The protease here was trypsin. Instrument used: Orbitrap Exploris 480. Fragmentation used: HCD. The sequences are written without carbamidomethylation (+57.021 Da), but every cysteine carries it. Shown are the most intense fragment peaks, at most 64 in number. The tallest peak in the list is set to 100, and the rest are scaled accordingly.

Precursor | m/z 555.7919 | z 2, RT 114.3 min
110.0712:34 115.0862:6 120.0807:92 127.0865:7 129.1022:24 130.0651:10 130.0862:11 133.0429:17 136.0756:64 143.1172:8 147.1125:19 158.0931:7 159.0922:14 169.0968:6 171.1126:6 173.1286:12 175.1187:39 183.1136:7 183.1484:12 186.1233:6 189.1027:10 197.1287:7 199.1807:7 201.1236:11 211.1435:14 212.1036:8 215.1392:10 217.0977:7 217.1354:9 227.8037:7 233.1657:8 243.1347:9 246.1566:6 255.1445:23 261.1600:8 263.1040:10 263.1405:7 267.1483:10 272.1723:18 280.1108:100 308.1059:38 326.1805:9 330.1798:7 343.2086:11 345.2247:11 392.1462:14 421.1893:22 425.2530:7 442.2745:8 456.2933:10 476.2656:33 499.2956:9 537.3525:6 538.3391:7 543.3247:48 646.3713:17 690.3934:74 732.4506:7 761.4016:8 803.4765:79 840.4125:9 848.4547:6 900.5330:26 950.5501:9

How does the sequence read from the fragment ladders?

The 2+ precursor ion, m/z 555.7919, has neutral mass 1109.569 Da.

y ions in order from the C-terminus, measured from water plus a proton (19.018):
y1 175.1187: +156.1009 = R
y2 272.1723: +97.0536 = P
y3 343.2086: +71.0363 = A
y4 456.2933: +113.0847 = L/I
y5 543.3247: +87.0314 = S
y6 690.3934: +147.0687 = F
y7 803.4765: +113.0831 = L/I
y8 950.5501: +147.0736 = F
MH+ - last y ion: 160.03 = C(+57.02)

For the b series, read from the N-terminus and start from a proton (1.007):
b2 308.1059: +307.0986 = possibly C(+57.02) + F (order not shown)
b3 421.1893: +113.0834 = L/I

The peptide matched here is CFLFSIAPR; its mass is calculated as 1109.569 Da. The steps do not tell L from I, so the letters chosen there are not shown by the ladders.

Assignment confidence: confident, 99%
Marked peaks: 175.1187 (y1+ +R); 272.1723 (y2+ +P); 343.2086 (y3+ +A); 456.2933 (y4+ +I); 543.3247 (y5+ +S); 690.3934 (y6+ +F); 803.4765 (y7+ +L); 950.5501 (y8+ +F); 308.1059 (b2+ +CF); 421.1893 (b3+ +L); 158.0931 (y1-NH3+); 255.1445 (y2-NH3+); 326.1805 (y3-NH3+); 133.0429 (a1+); 280.1108 (a2+); 169.0968 (int(AP)); 173.1286 (int(SI-CO)); 183.1136 (int(SI-H2O)); 201.1236 (int(SI)); 233.1657 (int(FL-CO)); 261.1600 (int(FL)); 120.0807 (Imm-F)
Probably co-isolated: FDEILEASDGIMVAR/3 at m/z 555.94, with 246.1566 (y2+); 263.1040 (b2+); 345.2247 (y3+); 392.1462 (b3+); 476.2656 (y4+); 646.3713 (y6+); 761.4016 (y7+)